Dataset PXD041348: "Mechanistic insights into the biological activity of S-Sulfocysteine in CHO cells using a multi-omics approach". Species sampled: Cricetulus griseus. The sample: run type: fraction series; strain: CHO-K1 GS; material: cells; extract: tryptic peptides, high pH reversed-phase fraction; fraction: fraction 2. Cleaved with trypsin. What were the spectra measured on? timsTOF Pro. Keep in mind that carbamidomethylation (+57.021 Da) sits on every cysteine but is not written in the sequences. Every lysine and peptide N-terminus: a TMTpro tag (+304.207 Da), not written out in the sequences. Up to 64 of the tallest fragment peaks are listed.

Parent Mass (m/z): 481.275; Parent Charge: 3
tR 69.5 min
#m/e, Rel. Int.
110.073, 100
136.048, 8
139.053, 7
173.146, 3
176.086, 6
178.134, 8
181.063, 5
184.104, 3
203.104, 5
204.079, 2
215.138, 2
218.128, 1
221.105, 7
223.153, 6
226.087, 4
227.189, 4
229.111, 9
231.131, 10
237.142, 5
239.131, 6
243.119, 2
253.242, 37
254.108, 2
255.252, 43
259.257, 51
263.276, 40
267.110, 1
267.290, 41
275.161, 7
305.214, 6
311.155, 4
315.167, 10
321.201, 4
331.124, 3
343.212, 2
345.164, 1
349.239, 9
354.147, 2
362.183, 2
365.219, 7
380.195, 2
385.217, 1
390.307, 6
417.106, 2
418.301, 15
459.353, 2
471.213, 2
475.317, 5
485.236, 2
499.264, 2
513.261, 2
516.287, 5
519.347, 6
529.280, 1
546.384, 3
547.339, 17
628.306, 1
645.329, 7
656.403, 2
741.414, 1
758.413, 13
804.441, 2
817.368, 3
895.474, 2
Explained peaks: 110.073 (Imm-H), 547.339 (b2), 418.301 (b1), 758.413 (y6), 645.329 (y5), 305.214 (cleaved tag), 519.347 (a2), 516.287 (y4), 499.264 (y4-NH3), 485.236 (int. LENQ), 656.403 (a3), 895.474 (y7), 385.217 (y3-NH3), 628.306 (y5-NH3)
Peptide candidates:
  LEHLENQVR (secure)
Molecular formula: C56[13C]7H105N17[15N]2O19
Matched intensity: 31%
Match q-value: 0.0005
Neutral mass: 1440.803 Da
Order not shown by the fragments: N6-R9